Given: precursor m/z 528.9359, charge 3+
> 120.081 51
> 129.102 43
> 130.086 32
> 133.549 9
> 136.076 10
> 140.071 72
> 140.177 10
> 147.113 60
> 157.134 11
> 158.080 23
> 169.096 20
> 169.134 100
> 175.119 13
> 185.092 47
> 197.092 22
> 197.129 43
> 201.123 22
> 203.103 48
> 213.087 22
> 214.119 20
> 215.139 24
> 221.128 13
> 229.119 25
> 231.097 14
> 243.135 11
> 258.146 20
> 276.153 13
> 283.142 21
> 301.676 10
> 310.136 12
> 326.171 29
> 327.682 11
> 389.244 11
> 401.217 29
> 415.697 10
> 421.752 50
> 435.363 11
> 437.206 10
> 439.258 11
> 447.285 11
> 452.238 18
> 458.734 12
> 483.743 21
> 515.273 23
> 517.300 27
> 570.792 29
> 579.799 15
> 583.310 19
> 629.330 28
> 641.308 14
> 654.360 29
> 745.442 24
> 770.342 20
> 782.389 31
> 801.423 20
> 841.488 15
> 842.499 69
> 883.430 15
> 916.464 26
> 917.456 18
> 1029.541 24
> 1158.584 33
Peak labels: 147.113 = y1, 276.153 = y2, 389.244 = y3, 517.300 = y4, 654.360 = y5, 327.682 = y5++, 801.423 = y6, 401.217 = y6++, 916.464 = y7, 458.734 = y7++, 1029.541 = y8, 515.273 = y8++, 1158.584 = y9, 579.799 = y9++, 629.330 = y10++, 452.238 = y11+++, 231.097 = b2, 129.102 = y1-H2O, 130.086 = y1-NH3, 258.146 = y2-H2O, 570.792 = y9-H2O++, 213.087 = b2-H2O, 310.136 = b3-H2O, 203.103 = a2, 326.171 = internal PVE, 439.258 = internal PVEL, 120.081 = imm(F)
Matches:
#1 ETPVELDFHQIEK, 0.99
Calculated monoisotopic mass: 1583.7831 Da
Matched intensity: 44%
Backbone bonds with an ion: 11 of 12
Observed mass: 1583.786 Da

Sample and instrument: Proteolysis: trypsin. Spectra from Q Exactive HF, fragmentation method HCD.